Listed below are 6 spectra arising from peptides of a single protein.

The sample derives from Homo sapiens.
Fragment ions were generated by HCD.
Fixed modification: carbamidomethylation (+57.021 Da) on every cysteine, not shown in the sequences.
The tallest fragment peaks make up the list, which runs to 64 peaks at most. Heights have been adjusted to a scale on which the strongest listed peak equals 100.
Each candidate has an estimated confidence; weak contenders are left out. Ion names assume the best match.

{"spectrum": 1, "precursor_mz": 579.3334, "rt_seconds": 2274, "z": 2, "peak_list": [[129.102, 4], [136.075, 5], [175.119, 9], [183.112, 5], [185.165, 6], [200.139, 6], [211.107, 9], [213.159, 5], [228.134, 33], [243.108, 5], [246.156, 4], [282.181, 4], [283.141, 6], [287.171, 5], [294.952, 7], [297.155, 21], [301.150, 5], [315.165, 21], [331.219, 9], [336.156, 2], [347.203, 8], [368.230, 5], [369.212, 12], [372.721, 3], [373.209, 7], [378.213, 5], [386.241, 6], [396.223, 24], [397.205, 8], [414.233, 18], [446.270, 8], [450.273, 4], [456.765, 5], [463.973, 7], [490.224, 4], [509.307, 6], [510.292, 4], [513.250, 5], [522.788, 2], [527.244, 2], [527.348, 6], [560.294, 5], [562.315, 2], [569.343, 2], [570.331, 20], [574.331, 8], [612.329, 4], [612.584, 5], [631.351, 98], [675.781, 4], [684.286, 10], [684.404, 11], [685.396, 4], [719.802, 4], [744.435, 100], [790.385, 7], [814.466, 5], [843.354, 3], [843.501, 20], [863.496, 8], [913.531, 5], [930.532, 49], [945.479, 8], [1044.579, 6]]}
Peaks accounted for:
* 175.119 = y1
* 246.156 = y2
* 347.203 = y3
* 446.270 = y4
* 574.331 = y5
* 631.351 = y6
* 744.435 = y7
* 372.721 = y7²⁺
* 843.501 = y8
* 930.532 = y9
* 1044.579 = y10
* 522.788 = y10²⁺
* 228.134 = b2
* 315.165 = b3
* 414.233 = b4
* 456.765 = y9-H2O²⁺
* 211.107 = b2-NH3
* 297.155 = b3-H2O
* 396.223 = b4-H2O
* 397.205 = b4-NH3
* 509.307 = b5-H2O
* 510.292 = b5-NH3
* 200.139 = a2
* 287.171 = a3
* 386.241 = a4
* 570.331 = prec-H2O²⁺
* 185.165 = int(VI-CO)
* 213.159 = int(VI)
* 283.141 = int(NSV-H2O)
* 301.150 = int(NSV)
ID: LNSVIGQVTAR, firm, 99%

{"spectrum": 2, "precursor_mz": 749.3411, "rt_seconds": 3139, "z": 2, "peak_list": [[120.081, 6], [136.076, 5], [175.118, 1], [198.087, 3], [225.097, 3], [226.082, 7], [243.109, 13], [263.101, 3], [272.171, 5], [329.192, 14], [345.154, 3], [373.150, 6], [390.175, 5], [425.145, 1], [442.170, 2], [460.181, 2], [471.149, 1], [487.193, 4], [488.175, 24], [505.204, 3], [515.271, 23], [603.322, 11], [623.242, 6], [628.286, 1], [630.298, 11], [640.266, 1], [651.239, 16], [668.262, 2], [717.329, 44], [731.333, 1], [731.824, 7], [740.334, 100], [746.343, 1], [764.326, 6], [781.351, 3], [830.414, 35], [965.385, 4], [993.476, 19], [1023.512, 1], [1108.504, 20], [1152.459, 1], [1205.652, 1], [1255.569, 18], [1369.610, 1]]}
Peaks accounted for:
* 175.118 = y1
* 272.171 = y2
* 329.192 = y3
* 515.271 = y4
* 630.298 = y5
* 717.329 = y6
* 830.414 = y7
* 993.476 = y8
* 1108.504 = y9
* 1255.569 = y10
* 628.286 = y10²⁺
* 1369.610 = y11
* 243.109 = b2
* 390.175 = b3
* 505.204 = b4
* 668.262 = b5
* 781.351 = b6
* 225.097 = b2-H2O
* 226.082 = b2-NH3
* 373.150 = b3-NH3
* 487.193 = b4-H2O
* 488.175 = b4-NH3
* 651.239 = b5-NH3
* 764.326 = b6-NH3
* 1152.459 = b9-NH3
* 640.266 = a5
* 740.334 = prec-H2O²⁺
* 263.101 = int(FD)
* 120.081 = imm F
* 136.076 = imm Y
ID: QNFDYLSDWGPR, firm, 99%

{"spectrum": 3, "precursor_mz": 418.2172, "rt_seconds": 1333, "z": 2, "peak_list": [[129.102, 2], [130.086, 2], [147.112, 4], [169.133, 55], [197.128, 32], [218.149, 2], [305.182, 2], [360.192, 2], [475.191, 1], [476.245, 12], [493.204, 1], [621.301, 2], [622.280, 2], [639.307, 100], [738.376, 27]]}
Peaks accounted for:
* 147.112 = y1
* 218.149 = y2
* 305.182 = y3
* 476.245 = y5
* 639.307 = y6
* 738.376 = y7
* 197.128 = b2
* 360.192 = b3
* 129.102 = y1-H2O
* 130.086 = y1-NH3
* 621.301 = y6-H2O
* 622.280 = y6-NH3
* 169.133 = a2
ID: PVYGNSAK, firm, 99%

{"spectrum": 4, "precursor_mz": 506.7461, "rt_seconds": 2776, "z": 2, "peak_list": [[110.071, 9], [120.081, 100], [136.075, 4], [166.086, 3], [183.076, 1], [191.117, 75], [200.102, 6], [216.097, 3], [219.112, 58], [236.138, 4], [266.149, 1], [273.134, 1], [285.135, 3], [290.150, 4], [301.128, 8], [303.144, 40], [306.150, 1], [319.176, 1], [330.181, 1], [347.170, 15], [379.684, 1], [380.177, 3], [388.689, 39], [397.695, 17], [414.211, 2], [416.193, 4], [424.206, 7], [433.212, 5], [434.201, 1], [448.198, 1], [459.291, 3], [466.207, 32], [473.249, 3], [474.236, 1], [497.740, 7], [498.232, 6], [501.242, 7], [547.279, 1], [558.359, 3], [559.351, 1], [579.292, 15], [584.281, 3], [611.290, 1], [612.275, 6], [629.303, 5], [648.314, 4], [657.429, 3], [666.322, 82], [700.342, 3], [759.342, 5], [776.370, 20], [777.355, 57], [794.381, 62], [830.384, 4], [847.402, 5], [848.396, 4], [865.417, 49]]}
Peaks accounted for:
* 166.086 = y1
* 303.144 = y2
* 466.207 = y3
* 579.292 = y4
* 290.150 = y4²⁺
* 666.322 = y5
* 794.381 = y6
* 397.695 = y6²⁺
* 865.417 = y7
* 433.212 = y7²⁺
* 219.112 = b2
* 347.170 = b3
* 434.201 = b4
* 847.402 = b7
* 424.206 = b7²⁺
* 285.135 = y2-H2O
* 448.198 = y3-H2O
* 648.314 = y5-H2O
* 776.370 = y6-H2O
* 777.355 = y6-NH3
* 388.689 = y6-H2O²⁺
* 848.396 = y7-NH3
* 416.193 = b4-H2O
* 830.384 = b7-NH3
* 191.117 = a2
* 319.176 = a3
* 497.740 = prec-H2O²⁺
* 498.232 = prec-NH3²⁺
* 200.102 = int(AQ)
* 216.097 = int(QS)
* 273.134 = int(YH-CO)
* 301.128 = int(YH)
* 414.211 = int(LYH)
* 501.242 = int(SLYH)
* 110.071 = imm H
* 120.081 = imm F
* 136.075 = imm Y
ID: FAQSLYHF, firm, 99%

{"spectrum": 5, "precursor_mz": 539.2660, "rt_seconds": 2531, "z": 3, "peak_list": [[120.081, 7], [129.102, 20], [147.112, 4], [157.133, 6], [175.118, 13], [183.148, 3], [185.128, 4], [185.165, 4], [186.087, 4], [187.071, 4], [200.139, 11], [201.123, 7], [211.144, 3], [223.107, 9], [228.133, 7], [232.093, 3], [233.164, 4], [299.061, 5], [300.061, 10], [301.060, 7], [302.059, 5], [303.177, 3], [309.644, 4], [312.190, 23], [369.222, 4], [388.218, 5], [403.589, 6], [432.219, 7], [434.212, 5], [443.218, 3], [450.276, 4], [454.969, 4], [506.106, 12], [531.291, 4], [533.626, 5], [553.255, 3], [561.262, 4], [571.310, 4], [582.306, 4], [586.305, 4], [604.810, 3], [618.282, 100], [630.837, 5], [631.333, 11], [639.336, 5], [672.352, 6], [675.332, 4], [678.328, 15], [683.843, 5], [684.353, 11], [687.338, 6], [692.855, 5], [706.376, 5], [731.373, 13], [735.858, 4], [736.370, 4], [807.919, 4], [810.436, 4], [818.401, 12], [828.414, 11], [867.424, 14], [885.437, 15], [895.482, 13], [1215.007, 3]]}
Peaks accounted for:
* 175.118 = y1
* 303.177 = y2
* 432.219 = y3
* 561.262 = y4
* 618.282 = y5
* 309.644 = y5²⁺
* 731.373 = y6
* 818.401 = y7
* 692.855 = y12²⁺
* 736.370 = y13²⁺
* 232.093 = b3
* 684.353 = b7
* 885.437 = b9
* 683.843 = y12-H2O²⁺
* 553.255 = b6-H2O
* 867.424 = b9-H2O
* 183.148 = int(PL-CO)
* 187.071 = int(GE)
* 200.139 = int(LN-CO)
* 201.123 = int(SL)
* 211.144 = int(PL)
* 228.133 = int(LN)
ID: SGSPLELNSLGEEQR, firm, 99%

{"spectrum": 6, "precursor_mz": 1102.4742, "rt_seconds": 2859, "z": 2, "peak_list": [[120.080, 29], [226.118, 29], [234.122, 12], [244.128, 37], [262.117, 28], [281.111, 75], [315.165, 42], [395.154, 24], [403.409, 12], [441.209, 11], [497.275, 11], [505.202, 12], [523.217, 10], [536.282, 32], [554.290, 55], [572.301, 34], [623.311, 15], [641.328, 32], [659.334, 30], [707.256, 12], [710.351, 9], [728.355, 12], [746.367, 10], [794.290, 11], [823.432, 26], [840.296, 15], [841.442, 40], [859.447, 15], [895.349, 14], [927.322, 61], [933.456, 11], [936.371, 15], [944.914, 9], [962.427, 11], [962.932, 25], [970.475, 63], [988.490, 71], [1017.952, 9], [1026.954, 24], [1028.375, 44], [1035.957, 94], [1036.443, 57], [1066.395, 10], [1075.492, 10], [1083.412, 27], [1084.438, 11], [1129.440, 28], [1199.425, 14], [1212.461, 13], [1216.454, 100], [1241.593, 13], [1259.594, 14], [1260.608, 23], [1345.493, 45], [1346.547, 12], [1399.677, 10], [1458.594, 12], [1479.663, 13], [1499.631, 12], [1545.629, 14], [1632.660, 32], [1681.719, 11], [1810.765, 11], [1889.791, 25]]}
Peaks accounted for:
* 281.111 = y2
* 395.154 = y3
* 523.217 = y4
* 840.296 = y7
* 927.322 = y8
* 1028.375 = y9
* 1129.440 = y10
* 1216.454 = y11
* 1345.493 = y12
* 1458.594 = y13
* 1545.629 = y14
* 1632.660 = y15
* 1889.791 = y18
* 244.128 = b3
* 315.165 = b4
* 572.301 = b7
* 659.334 = b8
* 746.367 = b9
* 859.447 = b10
* 988.490 = b11
* 1479.663 = b16
* 1681.719 = b18
* 505.202 = y4-H2O
* 707.256 = y6-H2O
* 1199.425 = y11-NH3
* 226.118 = b3-H2O
* 441.209 = b6-H2O
* 554.290 = b7-H2O
* 641.328 = b8-H2O
* 728.355 = b9-H2O
* 841.442 = b10-H2O
* 970.475 = b11-H2O
* 1259.594 = b14-H2O
* 234.122 = int(NF-CO)
* 262.117 = int(NF)
* 120.080 = imm F
ID: GSVAGSLSSLESTTSDSDQNFD, firm, 99%

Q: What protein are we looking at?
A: Cadherin-8 (CDH8, P55286).

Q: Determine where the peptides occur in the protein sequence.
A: SGSPLELNSLGEEQR (40-54), PVYGNSAK (197-204), FAQSLYHF (276-283), LNSVIGQVTAR (406-416), GSVAGSLSSLESTTSDSDQNFD (753-774), QNFDYLSDWGPR (771-782).

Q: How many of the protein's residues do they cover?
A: They cover 9% of the protein, 72 of its 799 residues.